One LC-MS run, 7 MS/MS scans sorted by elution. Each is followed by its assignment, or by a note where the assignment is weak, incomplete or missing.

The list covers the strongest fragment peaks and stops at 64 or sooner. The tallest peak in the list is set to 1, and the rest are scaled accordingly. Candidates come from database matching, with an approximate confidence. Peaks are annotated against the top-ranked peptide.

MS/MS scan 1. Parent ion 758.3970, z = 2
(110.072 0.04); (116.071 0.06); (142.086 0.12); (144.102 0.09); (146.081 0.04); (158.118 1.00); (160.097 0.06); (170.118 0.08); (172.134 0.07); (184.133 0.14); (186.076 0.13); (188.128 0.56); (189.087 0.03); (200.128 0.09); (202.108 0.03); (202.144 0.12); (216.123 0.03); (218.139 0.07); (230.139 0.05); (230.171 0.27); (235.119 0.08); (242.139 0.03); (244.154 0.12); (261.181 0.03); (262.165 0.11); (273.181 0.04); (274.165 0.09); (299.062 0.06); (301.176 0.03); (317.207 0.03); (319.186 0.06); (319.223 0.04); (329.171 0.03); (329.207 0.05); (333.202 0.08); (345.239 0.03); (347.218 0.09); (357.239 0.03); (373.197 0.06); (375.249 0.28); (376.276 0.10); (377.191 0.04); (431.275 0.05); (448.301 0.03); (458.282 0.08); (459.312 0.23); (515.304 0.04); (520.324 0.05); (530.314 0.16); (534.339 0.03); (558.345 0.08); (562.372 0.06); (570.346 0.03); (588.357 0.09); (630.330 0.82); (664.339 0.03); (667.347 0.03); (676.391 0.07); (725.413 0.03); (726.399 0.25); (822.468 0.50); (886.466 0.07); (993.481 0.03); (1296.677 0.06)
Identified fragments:
- 376.276: y1 +K[+229.1629]
- 886.466: y5
- 458.282: b1 +[+229.1629]-K[+100.0160]
- 515.304: b2 +G
- 630.330: b3 +D
- 993.481: b6 +PHE
- 459.312: y2-CH4SO
- 588.357: y3-CH4SO
- 725.413: y4-CH4SO
- 822.468: y5-CH4SO
- 726.399: precursor-CH4SO++
- 110.072: imm H
- 230.171: whole tag
Putative IDs:
* [+229.1629]-K[+100.0160]GDPHEM[+15.9949]K[+229.1629], 0.90
PTMs: a TMT 6/10/11-plex tag on the N-terminus, succinylation on K1, oxidation on M7 and a TMT 6/10/11-plex tag on K8; Theoretical neutral mass: 1514.7805 Da; Bond coverage: 5 of 7; Source protein: NADH dehydrogenase [ubiquinone] 1 alpha subcomplex subunit 10, mitochondrial (Ndufa10, Q99LC3); Position in protein: 221-228

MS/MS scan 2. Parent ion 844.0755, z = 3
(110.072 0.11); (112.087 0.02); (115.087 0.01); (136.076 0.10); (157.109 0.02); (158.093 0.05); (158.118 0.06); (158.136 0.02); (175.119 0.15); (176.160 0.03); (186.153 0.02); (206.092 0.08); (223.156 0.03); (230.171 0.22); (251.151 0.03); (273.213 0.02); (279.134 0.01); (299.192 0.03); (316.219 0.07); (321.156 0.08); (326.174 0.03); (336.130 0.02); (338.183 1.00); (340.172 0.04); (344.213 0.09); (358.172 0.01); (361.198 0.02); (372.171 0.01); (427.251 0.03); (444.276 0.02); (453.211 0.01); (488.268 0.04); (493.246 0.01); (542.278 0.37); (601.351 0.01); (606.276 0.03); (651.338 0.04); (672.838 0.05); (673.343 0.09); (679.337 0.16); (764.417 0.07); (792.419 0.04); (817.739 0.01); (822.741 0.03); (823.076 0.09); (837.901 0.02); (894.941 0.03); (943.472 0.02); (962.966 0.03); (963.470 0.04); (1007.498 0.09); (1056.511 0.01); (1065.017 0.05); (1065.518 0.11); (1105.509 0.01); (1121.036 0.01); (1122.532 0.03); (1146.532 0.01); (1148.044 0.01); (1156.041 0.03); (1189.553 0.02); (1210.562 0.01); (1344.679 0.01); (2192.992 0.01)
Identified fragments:
- 175.119: y1 +R
- 338.183: y2 +Y
- 453.211: y3 +D
- 1344.679: y8
- 672.838: y8++
- 837.901: y11++ +QSD
- 962.966: y13++ +HI
- 344.213: b1 +[+229.1629]-N
- 606.276: b3 +M[+15.9949]N[+0.9840]
- 372.171: b4++ +H
- 157.109: y1-H2O
- 158.093: y1-NH3
- 321.156: y2-NH3
- 427.251: b2-CH4SO
- 542.278: b3-CH4SO
- 679.337: b4-CH4SO
- 792.419: b5-CH4SO
- 1122.532: b8-CH4SO
- 316.219: a1
- 822.741: precursor-CH4SO+++
- 223.156: int. HI-CO
- 251.151: int. HI
- 601.351: int. K[+229.1629]QD
- 764.417: int. NEYK[+229.1629]
- 110.072: imm H
- 112.087: imm R-NH3
- 136.076: imm Y
- 230.171: whole tag
- 823.076: precursor-CH4SO+++ M+1
- 963.470: y13++ M+1
Putative IDs:
* [+229.1629]-NM[+15.9949]N[+0.9840]HIQSDNEYK[+229.1629]QDYR, 0.95
PTMs: a TMT 6/10/11-plex tag on the N-terminus, oxidation on M2, deamidation on N3 and a TMT 6/10/11-plex tag on K12; Theoretical neutral mass: 2529.1960 Da; Bond coverage: 8 of 15; Source protein: Nebulin (Neb, A0A571BF58); Position in protein: 2153-2168

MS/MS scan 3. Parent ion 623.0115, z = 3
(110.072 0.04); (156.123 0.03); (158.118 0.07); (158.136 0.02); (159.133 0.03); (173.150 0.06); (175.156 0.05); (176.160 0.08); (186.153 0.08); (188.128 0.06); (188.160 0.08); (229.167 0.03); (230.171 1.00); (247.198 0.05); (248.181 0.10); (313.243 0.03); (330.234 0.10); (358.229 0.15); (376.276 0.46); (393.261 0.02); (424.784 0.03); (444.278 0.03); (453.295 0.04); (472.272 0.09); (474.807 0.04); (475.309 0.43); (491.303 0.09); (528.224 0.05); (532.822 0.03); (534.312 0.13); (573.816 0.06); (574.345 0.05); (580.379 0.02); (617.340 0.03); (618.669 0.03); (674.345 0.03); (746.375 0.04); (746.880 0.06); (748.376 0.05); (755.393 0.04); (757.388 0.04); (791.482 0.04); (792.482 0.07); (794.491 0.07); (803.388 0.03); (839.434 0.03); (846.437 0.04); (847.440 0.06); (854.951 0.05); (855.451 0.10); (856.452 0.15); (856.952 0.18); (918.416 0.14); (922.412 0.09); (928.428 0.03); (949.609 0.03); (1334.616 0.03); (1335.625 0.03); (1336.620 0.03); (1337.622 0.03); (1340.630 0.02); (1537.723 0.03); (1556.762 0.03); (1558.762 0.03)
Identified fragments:
- 376.276: y1 +K[+229.1629]
- 491.303: y2 +D
- 424.784: y3++ +K[+229.1629]
- 949.609: y4 +T
- 475.309: y4++
- 532.822: y5++ +D
- 358.229: b1 +[+229.1629]-Q
- 472.272: b2 +N
- 674.345: b3 +W[+15.9949]
- 803.388: b4 +E
- 918.416: b5 +D
- 746.375: b8++ +TK[+229.1629]D
- 330.234: a1
- 444.278: a2
- 617.340: precursor-NH3+++
- 230.171: whole tag
- 746.880: b8++ M+1
Putative IDs:
* [+229.1629]-QNW[+15.9949]EDTK[+229.1629]DK[+229.1629], 0.90
PTMs: a TMT 6/10/11-plex tag on the N-terminus, oxidation on W3, a TMT 6/10/11-plex tag on K7 and a TMT 6/10/11-plex tag on K9; Theoretical neutral mass: 1866.0092 Da; Bond coverage: 8 of 8

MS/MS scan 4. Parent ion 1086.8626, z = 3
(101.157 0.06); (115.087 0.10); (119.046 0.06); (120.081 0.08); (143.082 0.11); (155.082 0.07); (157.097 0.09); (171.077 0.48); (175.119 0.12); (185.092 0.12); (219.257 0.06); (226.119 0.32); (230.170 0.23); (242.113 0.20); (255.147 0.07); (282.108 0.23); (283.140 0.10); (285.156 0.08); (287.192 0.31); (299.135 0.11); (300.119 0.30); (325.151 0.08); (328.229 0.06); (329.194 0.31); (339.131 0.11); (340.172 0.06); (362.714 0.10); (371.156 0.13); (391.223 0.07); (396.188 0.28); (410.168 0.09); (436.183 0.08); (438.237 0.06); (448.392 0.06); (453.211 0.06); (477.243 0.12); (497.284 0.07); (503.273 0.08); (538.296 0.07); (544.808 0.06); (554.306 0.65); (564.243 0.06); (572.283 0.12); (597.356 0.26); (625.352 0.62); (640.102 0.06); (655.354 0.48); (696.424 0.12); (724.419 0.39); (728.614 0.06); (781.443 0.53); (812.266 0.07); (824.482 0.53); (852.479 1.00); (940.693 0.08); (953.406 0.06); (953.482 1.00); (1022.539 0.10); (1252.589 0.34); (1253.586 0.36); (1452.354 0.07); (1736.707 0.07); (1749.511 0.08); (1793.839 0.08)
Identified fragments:
- 175.119: y1 +R
- 329.194: y3 +GP
- 655.354: y7
- 953.482: y10 +P[+15.9949]GQ
- 477.243: y10++
- 1252.589: y13 +P[+15.9949]GE
- 287.192: b1 +[+229.1629]-G
- 625.352: b5
- 724.419: b6 +V
- 781.443: b7 +G
- 852.479: b8 +A
- 1022.539: b10 +P[+15.9949]G
- 255.147: y2-NH3
- 597.356: a5
- 696.424: a6
- 824.482: a8
- 143.082: int. P[+15.9949]G-CO
- 155.082: int. GP
- 157.097: int. VG
- 171.077: int. P[+15.9949]G
- 185.092: int. AP[+15.9949]
- 226.119: int. GPA
- 242.113: int. P[+15.9949]Q
- 282.108: int. GEP[+15.9949]-H2O
- 283.140: int. QGP
- 285.156: int. GAVG
- 299.135: int. GP[+15.9949]Q
- 300.119: int. GEP[+15.9949]
- 371.156: int. AGEP[+15.9949]
- 438.237: int. PP[+15.9949]GAV
- 120.081: imm F
- 230.170: whole tag
- 1253.586: y13 M+1
Putative IDs:
* [+229.1629]-GPP[+15.9949]GAVGAP[+15.9949]GP[+15.9949]QGFQGPAGEP[+15.9949]GEP[+15.9949]GQTGPAGPR, 0.20
* [+229.1629]-GPP[+15.9949]GAVGAP[+15.9949]GPQGFQGP[+15.9949]AGEP[+15.9949]GEP[+15.9949]GQTGPAGPR, 0.15
Localization is not certain.

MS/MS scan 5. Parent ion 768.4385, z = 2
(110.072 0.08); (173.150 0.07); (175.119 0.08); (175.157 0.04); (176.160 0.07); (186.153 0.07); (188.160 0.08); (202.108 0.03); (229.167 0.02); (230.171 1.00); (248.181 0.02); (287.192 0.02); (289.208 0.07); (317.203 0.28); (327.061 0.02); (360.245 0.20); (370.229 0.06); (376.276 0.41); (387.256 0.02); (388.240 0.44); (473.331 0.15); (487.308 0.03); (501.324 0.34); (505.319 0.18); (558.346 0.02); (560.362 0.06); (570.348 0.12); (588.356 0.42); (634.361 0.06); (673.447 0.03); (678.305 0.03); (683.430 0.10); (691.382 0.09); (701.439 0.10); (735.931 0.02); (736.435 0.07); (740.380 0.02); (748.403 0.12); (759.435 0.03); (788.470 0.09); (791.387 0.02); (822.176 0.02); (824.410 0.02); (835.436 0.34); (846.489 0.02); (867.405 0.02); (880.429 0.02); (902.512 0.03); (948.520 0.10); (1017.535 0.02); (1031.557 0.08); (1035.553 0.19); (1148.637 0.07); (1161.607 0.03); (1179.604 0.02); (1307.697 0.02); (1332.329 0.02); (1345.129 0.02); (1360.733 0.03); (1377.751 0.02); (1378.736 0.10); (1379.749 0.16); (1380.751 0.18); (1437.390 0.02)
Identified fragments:
- 376.276: y1 +K[+229.1629]
- 505.319: y2 +E
- 634.361: y3 +E
- 691.382: y4 +G
- 748.403: y5 +G
- 835.436: y6 +S
- 948.520: y7 +I
- 1035.553: y8 +S
- 1148.637: y9 +L
- 317.203: b1 +[+229.1629]-S
- 388.240: b2 +A
- 501.324: b3 +L
- 588.356: b4 +S
- 701.439: b5 +I
- 788.470: b6 +S
- 902.512: b8 +GG
- 1031.557: b9 +E
- 487.308: y2-H2O
- 1017.535: y8-H2O
- 370.229: b2-H2O
- 570.348: b4-H2O
- 683.430: b5-H2O
- 289.208: a1
- 360.245: a2
- 473.331: a3
- 560.362: a4
- 673.447: a5
- 759.435: precursor-H2O++
- 230.171: whole tag
Putative IDs:
* [+229.1629]-SALSISGGEEK[+229.1629], 0.99
PTMs: a TMT 6/10/11-plex tag on the N-terminus and a TMT 6/10/11-plex tag on K11; Theoretical neutral mass: 1534.8608 Da; Bond coverage: 10 of 10; Cleavage: one end was not made by the enzyme

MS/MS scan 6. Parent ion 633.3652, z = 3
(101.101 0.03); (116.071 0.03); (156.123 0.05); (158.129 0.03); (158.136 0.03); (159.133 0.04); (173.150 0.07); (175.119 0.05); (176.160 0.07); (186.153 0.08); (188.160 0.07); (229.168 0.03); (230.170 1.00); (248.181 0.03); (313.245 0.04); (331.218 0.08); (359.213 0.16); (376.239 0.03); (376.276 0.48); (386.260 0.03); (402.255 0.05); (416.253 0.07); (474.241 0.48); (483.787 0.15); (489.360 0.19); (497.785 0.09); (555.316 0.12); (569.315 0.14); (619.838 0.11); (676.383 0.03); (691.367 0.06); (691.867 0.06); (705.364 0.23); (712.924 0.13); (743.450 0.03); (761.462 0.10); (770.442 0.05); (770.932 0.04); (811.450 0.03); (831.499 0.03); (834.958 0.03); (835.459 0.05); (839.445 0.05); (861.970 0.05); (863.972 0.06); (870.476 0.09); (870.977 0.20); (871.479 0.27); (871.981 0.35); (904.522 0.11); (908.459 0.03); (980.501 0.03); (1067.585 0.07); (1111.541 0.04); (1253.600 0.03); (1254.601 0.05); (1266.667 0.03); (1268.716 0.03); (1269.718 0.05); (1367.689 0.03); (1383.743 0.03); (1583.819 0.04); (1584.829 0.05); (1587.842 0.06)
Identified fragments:
- 376.276: y1 +K[+229.1629]
- 489.360: y2 +I
- 761.462: y4 +EE[+14.0157]
- 904.522: y5 +E[+14.0157]
- 1067.585: y6 +Y
- 712.924: y7++ +K[+229.1629]
- 770.442: y8++ +D
- 359.213: b1 +[+229.1629]-E
- 474.241: b2 +D
- 831.499: b3 +K[+229.1629]
- 416.253: b3++
- 497.785: b4++ +Y
- 569.315: b5++ +E[+14.0157]
- 1266.667: b6 +E
- 705.364: b7++ +E[+14.0157]
- 743.450: y4-H2O
- 331.218: a1
- 230.170: whole tag
Putative IDs:
* [+229.1629]-EDK[+229.1629]YE[+14.0157]EE[+14.0157]IK[+229.1629], 0.80
* [+229.1629]-EDK[+229.1629]YE[+14.0157]E[+14.0157]EIK[+229.1629], 0.10
Localization is not certain.

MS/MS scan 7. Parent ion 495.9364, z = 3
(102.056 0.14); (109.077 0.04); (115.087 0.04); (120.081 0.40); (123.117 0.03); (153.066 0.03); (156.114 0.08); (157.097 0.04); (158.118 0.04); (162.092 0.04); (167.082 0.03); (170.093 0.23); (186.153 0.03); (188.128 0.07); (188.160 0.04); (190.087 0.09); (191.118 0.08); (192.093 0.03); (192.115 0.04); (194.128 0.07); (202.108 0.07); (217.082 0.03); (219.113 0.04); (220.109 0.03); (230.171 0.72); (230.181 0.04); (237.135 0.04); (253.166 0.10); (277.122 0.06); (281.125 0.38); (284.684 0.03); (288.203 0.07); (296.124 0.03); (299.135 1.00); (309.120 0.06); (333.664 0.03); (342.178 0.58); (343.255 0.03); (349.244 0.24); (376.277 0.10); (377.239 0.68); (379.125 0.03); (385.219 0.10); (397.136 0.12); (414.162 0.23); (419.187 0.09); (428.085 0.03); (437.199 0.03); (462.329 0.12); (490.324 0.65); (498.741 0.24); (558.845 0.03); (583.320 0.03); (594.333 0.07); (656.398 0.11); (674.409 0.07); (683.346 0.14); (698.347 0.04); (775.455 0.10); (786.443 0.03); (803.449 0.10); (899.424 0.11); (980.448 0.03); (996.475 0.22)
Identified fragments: none made
Putative IDs: no peptide assigned

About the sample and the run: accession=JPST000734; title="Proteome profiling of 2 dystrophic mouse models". Taxonomy: Mus musculus. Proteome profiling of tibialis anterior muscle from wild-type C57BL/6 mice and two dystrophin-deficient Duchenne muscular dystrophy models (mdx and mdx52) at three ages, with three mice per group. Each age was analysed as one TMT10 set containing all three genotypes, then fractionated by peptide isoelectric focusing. Sample details: strain: C57BL/6 background; material: tibialis anterior muscle; health: mixed: healthy and Duchenne muscular dystrophy models; time: 80 weeks of age; multiplexed genotypes: wild type, mdx, mdx52 (3 mice each); fraction: IEF fraction 58. Peptides were produced with trypsin as the protease. Instrument: Q Exactive (fragmentation by HCD).